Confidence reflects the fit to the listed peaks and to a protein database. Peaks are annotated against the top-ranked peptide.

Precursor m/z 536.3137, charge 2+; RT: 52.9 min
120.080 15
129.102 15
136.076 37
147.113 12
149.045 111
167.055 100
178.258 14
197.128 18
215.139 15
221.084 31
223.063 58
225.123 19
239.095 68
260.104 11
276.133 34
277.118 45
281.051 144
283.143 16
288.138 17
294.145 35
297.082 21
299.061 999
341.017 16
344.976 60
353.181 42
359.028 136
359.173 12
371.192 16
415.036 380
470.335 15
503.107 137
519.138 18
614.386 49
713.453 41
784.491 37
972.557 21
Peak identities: y1 +K at 147.113; y4 +PLL at 470.335; y6 +GS at 614.386; y7 +V at 713.453; y8 +A at 784.491; y10 +GM at 972.557; b3 +VGM at 288.138; b4 +A at 359.173; a2 at 129.102
Candidate sequences:
  VGMAVGSPLLK: high
PTMs: none
Elemental formula: C48H86N12O13S
Monoisotopic mass: 1070.6158 Da
Matched intensity: 8%
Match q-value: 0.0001
Protein: Large ribosomal subunit protein mL66 (Mrps18a, Q99N85)
Protein positions: 172-182
Taxon: Mus musculus

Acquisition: In terms of species, the sample is from Mus musculus. The sample: material: liver; time: adult; extract: 80S ribosome (monosome) proteins. The peptides result from digestion with trypsin. Which instrument and fragmentation? Orbitrap Fusion Lumos and HCD.